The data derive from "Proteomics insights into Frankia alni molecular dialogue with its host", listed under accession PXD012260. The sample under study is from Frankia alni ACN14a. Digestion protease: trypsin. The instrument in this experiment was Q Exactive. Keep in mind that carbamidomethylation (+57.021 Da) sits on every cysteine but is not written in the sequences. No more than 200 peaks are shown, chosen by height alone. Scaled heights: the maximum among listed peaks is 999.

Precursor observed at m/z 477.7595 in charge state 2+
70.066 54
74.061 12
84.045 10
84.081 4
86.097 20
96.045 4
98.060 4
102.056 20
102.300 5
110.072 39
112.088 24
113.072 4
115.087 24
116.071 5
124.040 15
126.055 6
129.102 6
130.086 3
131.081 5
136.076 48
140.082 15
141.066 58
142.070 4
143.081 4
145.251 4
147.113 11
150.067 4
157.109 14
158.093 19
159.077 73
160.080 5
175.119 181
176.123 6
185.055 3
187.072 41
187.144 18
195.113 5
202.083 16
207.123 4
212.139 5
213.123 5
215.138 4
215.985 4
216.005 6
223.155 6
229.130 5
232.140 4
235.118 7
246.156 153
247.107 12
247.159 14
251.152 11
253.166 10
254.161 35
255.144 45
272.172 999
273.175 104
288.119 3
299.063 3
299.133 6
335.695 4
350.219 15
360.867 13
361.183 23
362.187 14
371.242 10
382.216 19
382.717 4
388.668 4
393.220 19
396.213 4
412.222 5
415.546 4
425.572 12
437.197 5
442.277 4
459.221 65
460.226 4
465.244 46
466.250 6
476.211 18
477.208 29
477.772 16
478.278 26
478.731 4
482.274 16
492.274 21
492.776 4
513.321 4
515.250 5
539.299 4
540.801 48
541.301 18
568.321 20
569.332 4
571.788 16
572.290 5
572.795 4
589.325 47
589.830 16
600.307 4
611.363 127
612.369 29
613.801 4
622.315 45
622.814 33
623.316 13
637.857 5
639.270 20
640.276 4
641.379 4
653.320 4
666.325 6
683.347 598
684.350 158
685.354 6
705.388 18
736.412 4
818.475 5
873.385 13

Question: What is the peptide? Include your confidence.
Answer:
1. SNPLRDPR, 0.95

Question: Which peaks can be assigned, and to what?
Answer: y2+ 272.172, b6+ 683.347, y1+ 175.119, b6+ M+1 684.350, y2+ M+1 273.175, immonium P 70.066, y2-NH3+ 255.144, y2-H2O+ 254.161, immonium R-NH3 112.088, b5+ 568.321, immonium L/I 86.097, y1-NH3+ 158.093, b2+ 202.083, int(PLRD) 482.274, y1-H2O+ 157.109, y1+ M+1 176.123, b3+ 299.133, b6-NH3+ 666.325, b6+ M+2 685.354, b4+ 412.222, y6-NH3+ 736.412, b2-NH3+ 185.055
Looks chimeric with: GETIRPHYDDAR (3+, m/z 477.23): b2+ 187.072, y2+ 246.156, b3+ 288.119, y3+ 361.183, y4+ 476.211, y5+ 639.270, y7+ 873.385